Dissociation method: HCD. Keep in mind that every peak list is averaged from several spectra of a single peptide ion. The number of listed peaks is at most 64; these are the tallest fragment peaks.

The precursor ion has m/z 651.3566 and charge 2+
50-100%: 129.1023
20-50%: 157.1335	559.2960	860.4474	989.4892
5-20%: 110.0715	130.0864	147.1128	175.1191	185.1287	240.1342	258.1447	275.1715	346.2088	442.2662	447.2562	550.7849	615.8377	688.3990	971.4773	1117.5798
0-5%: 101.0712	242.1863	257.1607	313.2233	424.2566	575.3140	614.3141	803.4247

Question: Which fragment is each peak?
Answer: 101.0712 = imm. Q, 129.1023 = y1-H2O, 130.0864 = y1-NH3, 147.1128 = y1, 157.1335 = a2, 185.1287 = b2, 242.1863 = internal-LK, 257.1607 = y2-H2O, 258.1447 = y2-NH3, 275.1715 = y2, 313.2233 = b3, 346.2088 = y3, 424.2566 = b4-H2O, 442.2662 = b4, 447.2562 = y4, 550.7849 = y10-NH3++, 559.2960 = y10++, 575.3140 = y5, 614.3141 = b6, 615.8377 = y11++, 688.3990 = y6, 803.4247 = y7, 860.4474 = y8, 971.4773 = y9-H2O, 989.4892 = y9, 1117.5798 = y10

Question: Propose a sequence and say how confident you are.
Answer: ALKEGDIQTAQK [99%]

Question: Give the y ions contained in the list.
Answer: y1, y2, y3, y4, y5, y6, y7, y8, y9, y10 and y11.

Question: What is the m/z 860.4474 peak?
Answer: m/z 860.4474: y8, the last 8 residues (GDIQTAQK), charge 1+.